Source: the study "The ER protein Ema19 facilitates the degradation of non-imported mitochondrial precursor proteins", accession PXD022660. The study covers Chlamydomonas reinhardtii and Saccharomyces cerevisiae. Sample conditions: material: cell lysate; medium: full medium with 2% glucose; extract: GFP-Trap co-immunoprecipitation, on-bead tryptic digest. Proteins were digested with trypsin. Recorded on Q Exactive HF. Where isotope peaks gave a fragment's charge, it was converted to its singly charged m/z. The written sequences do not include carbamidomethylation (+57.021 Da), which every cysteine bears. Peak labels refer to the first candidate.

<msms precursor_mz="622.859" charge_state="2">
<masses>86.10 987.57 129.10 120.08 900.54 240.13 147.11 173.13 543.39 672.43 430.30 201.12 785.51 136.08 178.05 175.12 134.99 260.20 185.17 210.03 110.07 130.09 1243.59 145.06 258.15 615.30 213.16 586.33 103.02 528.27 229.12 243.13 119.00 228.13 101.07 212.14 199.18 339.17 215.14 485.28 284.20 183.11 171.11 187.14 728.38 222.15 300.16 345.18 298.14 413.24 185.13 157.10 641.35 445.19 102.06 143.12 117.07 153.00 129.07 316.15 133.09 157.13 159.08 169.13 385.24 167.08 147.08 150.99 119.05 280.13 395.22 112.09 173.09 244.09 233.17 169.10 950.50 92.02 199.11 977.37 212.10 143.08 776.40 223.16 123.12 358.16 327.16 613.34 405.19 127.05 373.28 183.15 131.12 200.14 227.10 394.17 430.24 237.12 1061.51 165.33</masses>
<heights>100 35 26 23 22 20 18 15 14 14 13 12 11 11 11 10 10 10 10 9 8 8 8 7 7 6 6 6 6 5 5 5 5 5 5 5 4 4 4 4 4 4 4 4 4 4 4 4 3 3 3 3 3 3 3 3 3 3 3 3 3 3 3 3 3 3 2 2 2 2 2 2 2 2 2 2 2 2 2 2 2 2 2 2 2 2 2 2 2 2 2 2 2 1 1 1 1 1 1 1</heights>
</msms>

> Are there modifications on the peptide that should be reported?
Yes (carbamylation on the N-terminus).

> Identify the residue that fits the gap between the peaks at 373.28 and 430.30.
The separation is 57.02, consistent with glycine (G) at residue mass 57.02.

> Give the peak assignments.
y1 +K	147.11
y2 +L	260.20
y3 +I	373.28
y4 +G	430.30
y9	987.57
b1 +[Carbamyl]-T	145.06
b2 +I	258.15
b6	728.38
y1-18	129.10
y1-17	130.09
y9-18(2+)	485.28
b2-18	240.13
a1	117.07
int(GIL)	284.20
int(VEE)	358.16
imm(L/I)	86.10
imm(E)	102.06

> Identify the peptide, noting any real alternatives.
  [Carbamyl]-TIIVEESGILK (confidence 85%)

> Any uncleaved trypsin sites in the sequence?
No, none.

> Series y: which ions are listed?
y1, y2, y3, y4 and y9.

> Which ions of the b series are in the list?
b1, b2 and b6.